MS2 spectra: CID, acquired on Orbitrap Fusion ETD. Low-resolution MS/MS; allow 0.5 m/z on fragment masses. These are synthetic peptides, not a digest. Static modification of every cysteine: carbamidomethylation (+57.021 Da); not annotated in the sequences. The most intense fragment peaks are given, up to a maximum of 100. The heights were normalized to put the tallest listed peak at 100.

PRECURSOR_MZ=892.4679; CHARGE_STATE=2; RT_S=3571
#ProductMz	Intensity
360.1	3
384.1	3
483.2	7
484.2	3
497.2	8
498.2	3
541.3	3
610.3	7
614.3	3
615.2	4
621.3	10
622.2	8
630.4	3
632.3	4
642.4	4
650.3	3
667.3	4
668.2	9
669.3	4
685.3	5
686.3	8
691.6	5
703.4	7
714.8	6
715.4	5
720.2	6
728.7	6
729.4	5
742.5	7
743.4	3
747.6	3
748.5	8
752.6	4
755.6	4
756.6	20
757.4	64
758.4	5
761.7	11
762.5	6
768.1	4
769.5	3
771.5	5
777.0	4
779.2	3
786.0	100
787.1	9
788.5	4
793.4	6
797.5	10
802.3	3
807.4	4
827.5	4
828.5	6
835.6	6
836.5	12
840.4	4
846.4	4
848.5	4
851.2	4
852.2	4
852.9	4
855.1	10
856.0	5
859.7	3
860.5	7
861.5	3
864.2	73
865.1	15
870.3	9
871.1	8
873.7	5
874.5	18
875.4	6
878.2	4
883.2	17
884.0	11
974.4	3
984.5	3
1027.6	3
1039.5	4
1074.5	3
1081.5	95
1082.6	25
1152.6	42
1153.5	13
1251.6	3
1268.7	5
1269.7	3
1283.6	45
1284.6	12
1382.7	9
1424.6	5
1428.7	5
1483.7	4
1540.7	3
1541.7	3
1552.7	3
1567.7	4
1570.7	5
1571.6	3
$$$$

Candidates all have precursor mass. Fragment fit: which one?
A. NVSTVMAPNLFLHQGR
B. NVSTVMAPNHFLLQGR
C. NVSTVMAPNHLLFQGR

Choice A, NVSTVMAPNLFLHQGR. b and y ion matches: 24 for A, 20 for B and 20 for C.

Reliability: 0.99
Annotation: 360.1 y3, 384.1 b4-H2O, 483.2 b5-H2O, 497.2 y4, 498.2 y4 iso1, 541.3 y9++, 610.3 y5, 614.3 b6-H2O, 615.2 b6-NH3, 632.3 b6, 685.3 b7-H2O, 686.3 b7-NH3, 703.4 b7, 757.4 y6, 758.4 y6 iso1, 786.0 y14++, 870.3 y7, 883.2 prec-H2O++, 984.5 y8, 1027.6 b10, 1081.5 y9, 1082.6 y9 iso1, 1152.6 y10, 1153.5 y10 iso1, 1283.6 y11, 1284.6 y11 iso1, 1382.7 y12, 1424.6 b13, 1483.7 y13, 1570.7 y14, 1571.6 y14 iso1